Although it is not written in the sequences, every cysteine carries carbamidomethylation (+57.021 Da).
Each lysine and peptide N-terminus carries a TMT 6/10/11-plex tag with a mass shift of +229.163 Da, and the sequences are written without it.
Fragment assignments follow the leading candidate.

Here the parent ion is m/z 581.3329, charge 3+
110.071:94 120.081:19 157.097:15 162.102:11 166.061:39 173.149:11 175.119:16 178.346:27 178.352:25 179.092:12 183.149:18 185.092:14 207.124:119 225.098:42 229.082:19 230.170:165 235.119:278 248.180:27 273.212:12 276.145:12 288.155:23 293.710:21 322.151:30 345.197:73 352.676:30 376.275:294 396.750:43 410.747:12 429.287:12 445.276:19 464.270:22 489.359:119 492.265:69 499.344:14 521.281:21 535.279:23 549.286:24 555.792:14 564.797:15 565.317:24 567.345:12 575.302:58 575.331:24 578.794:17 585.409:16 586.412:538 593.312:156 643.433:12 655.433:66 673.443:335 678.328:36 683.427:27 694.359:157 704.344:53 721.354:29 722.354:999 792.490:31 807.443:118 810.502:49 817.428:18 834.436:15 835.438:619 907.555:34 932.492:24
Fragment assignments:
ion	m/z
y1 +K	376.275
y2 +L	489.359
y3 +P	586.412
y3 2+	293.710
y4 +S	673.443
y5 +H	810.502
y6 +P	907.555
b1 +D	345.197
b2 +F	492.265
b3 +T	593.312
b4 +E	722.354
b5 +L	835.438
b6 +P	932.492
b7 2+ +H	535.279
b8 2+ +S	578.794
y4-H2O	655.433
y5-H2O	792.490
y5-H2O 2+	396.750
y6-H2O 2+	445.276
b3-H2O	575.302
b4-H2O	704.344
b5-H2O	817.428
a2	464.270
a3	565.317
a4	694.359
a5	807.443
precursor-H2O 3+	575.331
int. SP-CO	157.097
int. SP	185.092
int. PH-CO	207.124
int. HS	225.098
int. PH	235.119
int. PHS	322.151
imm(H)	110.071
imm(F)	120.081
intact tag	230.170
Leading candidate: DFTELPHSPLK, confident, 99%
Calculated monoisotopic mass: 1740.9816 Da; Matched intensity: 90%; Bond coverage: 10 of 10; Measured neutral mass: 1740.977 Da

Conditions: Species in the dataset: Homo sapiens and Mus musculus. Sample details: material: patient-derived xenograft tumor; clinical group: ER-positive breast cancer; fraction: 05. The protease used was trypsin. Instrument and fragmentation method: LTQ Orbitrap, HCD.